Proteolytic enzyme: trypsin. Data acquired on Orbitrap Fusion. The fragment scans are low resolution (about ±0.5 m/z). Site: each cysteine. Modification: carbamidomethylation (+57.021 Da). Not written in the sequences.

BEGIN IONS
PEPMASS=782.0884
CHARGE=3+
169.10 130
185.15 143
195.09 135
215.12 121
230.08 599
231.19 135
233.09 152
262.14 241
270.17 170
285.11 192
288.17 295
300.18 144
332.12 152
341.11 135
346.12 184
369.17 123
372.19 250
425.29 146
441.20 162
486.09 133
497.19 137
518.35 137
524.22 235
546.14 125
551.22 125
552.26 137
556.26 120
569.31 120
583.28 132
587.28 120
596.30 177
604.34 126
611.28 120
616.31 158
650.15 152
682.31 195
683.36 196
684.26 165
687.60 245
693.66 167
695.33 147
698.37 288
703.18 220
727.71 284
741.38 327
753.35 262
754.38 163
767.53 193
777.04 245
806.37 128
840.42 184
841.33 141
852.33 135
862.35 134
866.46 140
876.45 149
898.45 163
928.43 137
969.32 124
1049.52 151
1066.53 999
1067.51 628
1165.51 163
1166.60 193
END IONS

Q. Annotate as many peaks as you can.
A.
- 262.14: y2 +SR
- 698.37: y6
- 898.45: y8 +TV
- 1066.53: y10 +PA
- 285.11: b2 +FH
- 569.31: b5 +GNL
- 682.31: b6 +I
- 753.35: b7 +A
- 866.46: b8 +L
- 1165.51: b11 +QNG
- 583.28: b11²⁺
- 497.19: y4-NH3
- 1049.52: y10-NH3
- 551.22: b5-H2O
- 552.26: b5-NH3
- 754.38: b7 iso1
- 1067.51: y10 iso1

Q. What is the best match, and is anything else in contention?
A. FHGNLIALQNGIPATVIAHDSR (confidence 0.99)

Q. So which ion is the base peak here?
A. Ion: y10. m/z: 1066.53. Corresponds to the last 10 residues (PATVIAHDSR), charge 1+.

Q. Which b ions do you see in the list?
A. b2, b5, b6, b7, b8 and b11.

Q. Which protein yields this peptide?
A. Polysaccharide pyruvyl transferase domain-containing protein (Tery_3237, Q10ZH2), residues 291 to 312.

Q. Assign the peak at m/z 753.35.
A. Ion b7 is the peak at m/z 753.35: the first 7 residues (FHGNLIA), charge 1+.